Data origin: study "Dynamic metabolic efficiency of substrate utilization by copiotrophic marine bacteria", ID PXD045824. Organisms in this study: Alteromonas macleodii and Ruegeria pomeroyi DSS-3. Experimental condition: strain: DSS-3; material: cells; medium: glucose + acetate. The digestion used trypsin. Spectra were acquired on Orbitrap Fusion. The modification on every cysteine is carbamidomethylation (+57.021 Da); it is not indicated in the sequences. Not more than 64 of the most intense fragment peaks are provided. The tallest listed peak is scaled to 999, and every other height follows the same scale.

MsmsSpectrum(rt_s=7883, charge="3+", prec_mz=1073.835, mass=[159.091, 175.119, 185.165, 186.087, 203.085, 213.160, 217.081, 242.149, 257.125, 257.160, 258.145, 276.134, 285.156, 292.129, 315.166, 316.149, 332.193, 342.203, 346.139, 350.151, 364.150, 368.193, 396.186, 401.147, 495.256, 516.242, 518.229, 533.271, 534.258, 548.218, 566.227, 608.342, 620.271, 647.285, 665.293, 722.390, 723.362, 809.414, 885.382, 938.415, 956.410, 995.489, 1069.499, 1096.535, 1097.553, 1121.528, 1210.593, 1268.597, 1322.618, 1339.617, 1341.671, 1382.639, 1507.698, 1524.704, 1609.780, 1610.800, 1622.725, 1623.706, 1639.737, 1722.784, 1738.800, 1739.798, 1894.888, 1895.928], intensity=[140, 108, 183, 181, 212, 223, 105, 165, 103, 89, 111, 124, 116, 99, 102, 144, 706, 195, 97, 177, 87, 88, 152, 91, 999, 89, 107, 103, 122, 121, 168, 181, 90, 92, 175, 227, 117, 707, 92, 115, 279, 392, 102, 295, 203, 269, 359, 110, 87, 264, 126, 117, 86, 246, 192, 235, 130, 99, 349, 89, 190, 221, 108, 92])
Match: MAFSEVYGALQQGVVDGQENTWSNIYGQK
Assignment confidence: near certain
Molecular formula: C142H211N37O47S
Calculated mass: 3218.4979 Da
Cleavages seen: 21 of 28
Source protein: TRAP transporter solute receptor, DctP family (SPO2628, Q5LQ68)
Residues: 193-221
Measured neutral mass: 3218.483 Da
Identified fragments: Imm-W (159.091), QG internal (186.087), b_2 (203.085), SE internal (217.081), LQ internal (242.149), QQ internal (257.125), y_2-H2O (257.160), y_2-NH3 (258.145), QGV internal (285.156), YGA internal (292.129), y_3-NH3 (315.166), SEV internal (316.149), y_3 (332.193), FSE-H2O internal (346.139), b_3 (350.151), FSE internal (364.150), y_4 (495.256), b_5-H2O (548.218), b_5 (566.227), y_5 (608.342), b_6-H2O (647.285), b_6 (665.293), y_6 (722.390), y_7 (809.414), b_8 (885.382), b_9-H2O (938.415), b_9 (956.410), y_8 (995.489), b_10 (1069.499), y_9 (1096.535), y_10 (1210.593), y_11 (1339.617), b_13 (1382.639), y_13-NH3 (1507.698), y_13 (1524.704), y_14-NH3 (1622.725), y_14 (1639.737), y_15 (1738.800), y_15 iso1 (1739.798), y_17 (1894.888)